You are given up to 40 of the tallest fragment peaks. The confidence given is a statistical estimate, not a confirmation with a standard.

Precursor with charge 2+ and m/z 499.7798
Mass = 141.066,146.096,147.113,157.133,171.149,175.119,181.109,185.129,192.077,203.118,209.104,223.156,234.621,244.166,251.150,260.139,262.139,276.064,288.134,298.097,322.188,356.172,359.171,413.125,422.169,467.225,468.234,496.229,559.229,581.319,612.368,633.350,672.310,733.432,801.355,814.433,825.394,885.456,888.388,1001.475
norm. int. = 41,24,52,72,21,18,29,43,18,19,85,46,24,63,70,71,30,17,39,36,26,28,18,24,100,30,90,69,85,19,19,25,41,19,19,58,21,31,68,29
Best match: LASDSPALPK
ID confidence: secure
PTMs: none
Elemental formula: C44H75N11O15
Precursor mass error: +0.6 ppm
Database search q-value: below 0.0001
Organism: Rattus norvegicus
Order not shown by the fragments: S3-D4, S5-L8
Peak identities: [(147.113, "y1"), (157.133, "a2"), (185.129, "b2"), (244.166, "y2"), (612.368, "y6"), (814.433, "y8"), (885.456, "y9")]

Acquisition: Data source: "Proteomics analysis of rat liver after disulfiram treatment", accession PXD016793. Source species: Rattus norvegicus. Sample conditions: strain: Sprague-Dawley; material: liver; treatment: disulfiram; dose: 100 mg/kg body weight; medium: standard diet; time: 12 weeks. The sample was digested using trypsin. Fragmentation: HCD; instrument: Q Exactive.